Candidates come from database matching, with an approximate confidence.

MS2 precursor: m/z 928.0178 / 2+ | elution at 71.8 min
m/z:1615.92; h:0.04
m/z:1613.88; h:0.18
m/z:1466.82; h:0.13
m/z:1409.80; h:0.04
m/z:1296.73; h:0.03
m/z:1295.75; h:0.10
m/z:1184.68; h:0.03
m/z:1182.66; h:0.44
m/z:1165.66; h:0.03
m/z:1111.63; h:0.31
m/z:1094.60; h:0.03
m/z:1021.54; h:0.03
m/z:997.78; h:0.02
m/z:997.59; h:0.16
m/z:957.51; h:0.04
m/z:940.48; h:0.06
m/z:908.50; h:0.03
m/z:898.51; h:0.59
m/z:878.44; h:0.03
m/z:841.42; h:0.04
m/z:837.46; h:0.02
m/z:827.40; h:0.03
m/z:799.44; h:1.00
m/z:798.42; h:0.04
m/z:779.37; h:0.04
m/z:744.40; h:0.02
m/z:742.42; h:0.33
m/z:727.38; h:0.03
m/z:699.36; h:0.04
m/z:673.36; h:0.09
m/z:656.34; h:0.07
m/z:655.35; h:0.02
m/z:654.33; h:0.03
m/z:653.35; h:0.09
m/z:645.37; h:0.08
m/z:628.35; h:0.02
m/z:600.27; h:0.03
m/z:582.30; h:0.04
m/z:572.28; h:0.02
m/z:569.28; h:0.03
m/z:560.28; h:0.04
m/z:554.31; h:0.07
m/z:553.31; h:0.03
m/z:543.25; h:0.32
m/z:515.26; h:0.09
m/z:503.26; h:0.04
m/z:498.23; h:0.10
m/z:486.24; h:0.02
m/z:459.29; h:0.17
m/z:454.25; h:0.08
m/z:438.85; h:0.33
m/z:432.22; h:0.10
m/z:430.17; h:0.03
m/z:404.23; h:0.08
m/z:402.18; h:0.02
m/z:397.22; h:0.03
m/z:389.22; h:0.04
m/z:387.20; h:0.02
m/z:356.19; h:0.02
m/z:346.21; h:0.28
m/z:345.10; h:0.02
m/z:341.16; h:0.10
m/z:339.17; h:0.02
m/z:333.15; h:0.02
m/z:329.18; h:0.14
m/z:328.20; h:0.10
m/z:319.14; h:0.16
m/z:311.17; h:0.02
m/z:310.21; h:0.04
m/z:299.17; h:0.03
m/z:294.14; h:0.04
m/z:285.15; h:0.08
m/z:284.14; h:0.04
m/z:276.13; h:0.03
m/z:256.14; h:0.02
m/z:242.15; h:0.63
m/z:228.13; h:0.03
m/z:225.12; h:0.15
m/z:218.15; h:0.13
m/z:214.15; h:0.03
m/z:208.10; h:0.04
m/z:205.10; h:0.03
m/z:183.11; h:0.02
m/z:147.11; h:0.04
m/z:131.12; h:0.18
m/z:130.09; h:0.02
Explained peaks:
147.11,y1
218.15,y2
346.21,y3
459.29,y4
645.37,y5
742.42,y6
799.44,y7
898.51,y8
997.59,y9
1111.63,y10
1182.66,y11
1295.75,y12
1409.80,y13
1466.82,y14
1613.88,y15
242.15,b2
389.22,b3
560.28,b5
673.36,b6
744.40,b7
957.51,b9
130.09,y1-NH3
328.20,y3-H2O
329.18,y3-NH3
628.35,y5-NH3
1094.60,y10-NH3
225.12,b2-NH3
543.25,b5-NH3
655.35,b6-H2O
656.34,b6-NH3
727.38,b7-NH3
841.42,b8-NH3
940.48,b9-NH3
214.15,a2
205.10,internal FG
228.13,internal NL
256.14,internal PW-CO
276.13,internal QF
284.14,internal PW
285.15,internal GNL
299.17,internal NLA
319.14,internal FGN
333.15,internal QFG
341.16,internal GPW
356.19,internal GNLA
397.22,internal PWI
432.22,internal FGNL
454.25,internal GPWI
Ranking:
1. LQFGNLANVVGPWIQAK (99%)
PTMs: none
Bonds covered: 15 of 16
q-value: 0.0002
Order not fixed by the main ion series: L1-Q2

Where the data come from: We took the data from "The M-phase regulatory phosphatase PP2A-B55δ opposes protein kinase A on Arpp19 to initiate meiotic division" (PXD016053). Species of origin: Xenopus laevis. The proteins were cleaved with trypsin. For these measurements the instrument was Q Exactive Plus.